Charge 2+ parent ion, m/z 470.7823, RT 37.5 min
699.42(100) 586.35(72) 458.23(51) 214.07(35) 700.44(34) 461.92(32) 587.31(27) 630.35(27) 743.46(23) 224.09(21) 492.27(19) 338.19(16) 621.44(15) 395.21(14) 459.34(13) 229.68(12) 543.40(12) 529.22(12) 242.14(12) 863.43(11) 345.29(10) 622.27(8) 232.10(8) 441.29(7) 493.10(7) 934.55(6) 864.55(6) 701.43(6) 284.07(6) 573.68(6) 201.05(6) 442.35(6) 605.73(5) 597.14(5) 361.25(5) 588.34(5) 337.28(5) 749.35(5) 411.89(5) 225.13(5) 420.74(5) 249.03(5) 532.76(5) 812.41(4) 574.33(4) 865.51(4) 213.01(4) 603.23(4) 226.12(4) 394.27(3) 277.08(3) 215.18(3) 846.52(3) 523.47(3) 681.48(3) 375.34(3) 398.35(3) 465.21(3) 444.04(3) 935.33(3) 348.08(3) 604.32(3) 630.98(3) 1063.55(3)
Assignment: QILGAPVSR - very strong
Modified residues: none
Formula: C41H73N13O12
Bonds covered: 6 of 8
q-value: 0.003
Termini: one end was not made by the enzyme
Identified fragments: 214.07 -> a2, 224.09 -> b2-18, 229.68 -> y4^2, 242.14 -> b2, 337.28 -> b3-18, 338.19 -> b3-17, 361.25 -> y3, 394.27 -> b4-18, 395.21 -> b4-17, 441.29 -> y4-17, 458.23 -> y4, 459.34 -> y4+i, 461.92 -> precursor-18^2, 465.21 -> b5-18, 529.22 -> y5, 586.35 -> y6, 587.31 -> y6+i, 681.48 -> y7-18, 699.42 -> y7, 700.44 -> y7+i, 749.35 -> b8-17, 812.41 -> y8

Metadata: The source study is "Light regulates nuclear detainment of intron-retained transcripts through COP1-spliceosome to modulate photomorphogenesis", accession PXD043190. Organism(s): Arabidopsis thaliana. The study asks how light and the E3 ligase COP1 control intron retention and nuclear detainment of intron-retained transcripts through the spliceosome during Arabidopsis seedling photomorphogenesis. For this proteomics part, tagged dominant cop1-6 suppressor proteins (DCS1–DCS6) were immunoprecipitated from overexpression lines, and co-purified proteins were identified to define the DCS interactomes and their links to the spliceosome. The digest was prepared with trypsin. Measured on Orbitrap Fusion (HCD). Fragment masses are of low resolution, good to about 0.5 m/z.